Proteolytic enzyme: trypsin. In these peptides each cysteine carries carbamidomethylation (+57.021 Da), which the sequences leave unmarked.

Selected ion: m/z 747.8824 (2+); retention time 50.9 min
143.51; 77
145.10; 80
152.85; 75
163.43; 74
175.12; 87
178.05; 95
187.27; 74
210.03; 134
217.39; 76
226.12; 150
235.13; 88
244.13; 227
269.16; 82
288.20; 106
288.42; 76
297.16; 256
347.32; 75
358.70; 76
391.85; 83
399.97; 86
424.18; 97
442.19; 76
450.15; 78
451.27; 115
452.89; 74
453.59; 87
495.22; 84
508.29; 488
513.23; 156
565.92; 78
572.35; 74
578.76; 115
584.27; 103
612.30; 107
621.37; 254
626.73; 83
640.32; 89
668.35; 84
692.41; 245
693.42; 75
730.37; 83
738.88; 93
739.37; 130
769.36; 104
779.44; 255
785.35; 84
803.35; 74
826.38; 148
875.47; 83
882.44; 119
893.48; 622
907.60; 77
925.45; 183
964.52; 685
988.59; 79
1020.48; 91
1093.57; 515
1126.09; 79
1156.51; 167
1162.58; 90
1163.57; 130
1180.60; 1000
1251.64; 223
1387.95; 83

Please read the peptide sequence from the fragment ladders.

Precursor at m/z 747.8824 and 2+, hence neutral mass 1493.750 Da.

Series: y; read from: C-terminus; start: water plus a proton (19.018):
y1 175.12: +156.10 = R
y2 288.20: +113.08 = L/I
y3 451.27: +163.07 = Y
y4 508.29: +57.02 = G
y5 621.37: +113.08 = L/I
y6 692.41: +71.04 = A
y7 779.44: +87.03 = S
y8 893.48: +114.04 = N
y9 964.52: +71.04 = A
y10 1093.57: +129.05 = E
y11 1180.60: +87.03 = S
y12 1251.64: +71.04 = A
From the last y ion up to MH+: 243.12 = maybe D + K, or G + W, or R + S; order not shown

b series, read from the N-terminus, beginning at a proton (1.007):
b ion 244.13: +243.12 = maybe D + K, or R + S; order not shown
b ion 803.35: +559.22 = a gap (residues unknown)

Reading, N- to C-terminus: {243.12}ASEANSALGYLR (unresolved stretches are given as masses). Any L could be I.

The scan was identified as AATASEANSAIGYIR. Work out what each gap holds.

243.12: AAT, 243.122 by calculation
Total: 1493.747 Da calculated, 1493.750 Da from the precursor.

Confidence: 99%
Ions assigned: 1180.60 -> y11+, 964.52 -> y9+, 893.48 -> y8+, 1093.57 -> y10+, 508.29 -> y4+, 297.16 -> b4-H2O+, 779.44 -> y7+, 621.37 -> y5+, 692.41 -> y6+, 244.13 -> b3+, 1251.64 -> y12+, 513.23 -> b6-H2O+, 226.12 -> b3-H2O+, 1163.57 -> y11-NH3+, 739.37 -> precursor-NH3++, 451.27 -> y3+, 288.20 -> y2+, 584.27 -> b7-H2O+, 738.88 -> precursor-H2O++, 1162.58 -> y11-H2O+, 175.12 -> y1+, 785.35 -> b9-H2O+, 875.47 -> y8-H2O+, 803.35 -> b9+